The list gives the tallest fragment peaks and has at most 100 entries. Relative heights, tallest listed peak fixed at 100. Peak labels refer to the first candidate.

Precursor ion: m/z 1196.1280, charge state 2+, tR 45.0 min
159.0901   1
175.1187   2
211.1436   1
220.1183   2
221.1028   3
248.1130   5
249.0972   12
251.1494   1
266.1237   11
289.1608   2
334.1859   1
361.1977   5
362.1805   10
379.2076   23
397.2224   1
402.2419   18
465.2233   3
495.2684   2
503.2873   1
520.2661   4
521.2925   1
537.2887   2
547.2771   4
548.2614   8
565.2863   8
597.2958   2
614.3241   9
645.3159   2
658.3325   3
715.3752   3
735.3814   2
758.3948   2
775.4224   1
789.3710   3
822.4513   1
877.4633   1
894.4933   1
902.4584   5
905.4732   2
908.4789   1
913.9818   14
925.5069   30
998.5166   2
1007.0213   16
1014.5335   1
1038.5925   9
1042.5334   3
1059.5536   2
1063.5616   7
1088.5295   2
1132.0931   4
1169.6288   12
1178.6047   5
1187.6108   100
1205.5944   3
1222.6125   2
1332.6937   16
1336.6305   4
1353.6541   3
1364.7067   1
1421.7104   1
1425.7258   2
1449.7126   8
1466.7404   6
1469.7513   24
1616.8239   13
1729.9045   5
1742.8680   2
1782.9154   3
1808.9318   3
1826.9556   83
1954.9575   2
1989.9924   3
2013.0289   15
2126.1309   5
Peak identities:
mz,ion
175.1187,y1
289.1608,y3
402.2419,y4
614.3241,y6
715.3752,y7
925.5069,y9
1038.5925,y10
1169.6288,y11
1332.6937,y12
1469.7513,y13
735.3814,y13 2+
1616.8239,y14
1729.9045,y15
1826.9556,y16
913.9818,y16 2+
2013.0289,y17
1007.0213,y17 2+
2126.1309,y18
1063.5616,y18 2+
1132.0931,y19 2+
266.1237,b2
379.2076,b3
565.2863,b4
775.4224,b6
1059.5536,b8
1222.6125,b9
1353.6541,b10
1466.7404,b11
1989.9924,b16
597.2958,y6-NH3
908.4789,y9-NH3
658.3325,y12-NH3 2+
1808.9318,y16-H2O
998.5166,y17-NH3 2+
248.1130,b2-H2O
249.0972,b2-NH3
361.1977,b3-H2O
362.1805,b3-NH3
547.2771,b4-H2O
548.2614,b4-NH3
645.3159,b5-NH3
758.3948,b6-NH3
1205.5944,b9-NH3
1336.6305,b10-NH3
1449.7126,b11-NH3
537.2887,a4
1187.6108,prec-NH3 2+
211.1436,int(PL)
251.1494,int(HL)
397.2224,int(LWP)
495.2684,int(PLFH)
789.3710,int(PLFHYM)
159.0901,W immonium
Best match: QHLWPLFHYMLPLTPDLGGR
Confidence: high
Modified residues: none | Precursor error: +2.4 ppm | Intensity explained: 92% | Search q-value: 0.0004 | Protein: Alpha,alpha-trehalose-phosphate synthase [UDP-forming] 5 (TPS5, O23617) | Residues: 152-171 | Species: Arabidopsis thaliana | Neutral mass: 2390.241 Da | Stretches of unproven order: P12-L13, P15-D16

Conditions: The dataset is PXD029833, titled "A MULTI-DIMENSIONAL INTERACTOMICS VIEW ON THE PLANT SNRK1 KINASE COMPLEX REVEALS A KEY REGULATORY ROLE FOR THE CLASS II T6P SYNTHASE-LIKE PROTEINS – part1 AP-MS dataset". Sample organism: Arabidopsis thaliana. Protease used: trypsin.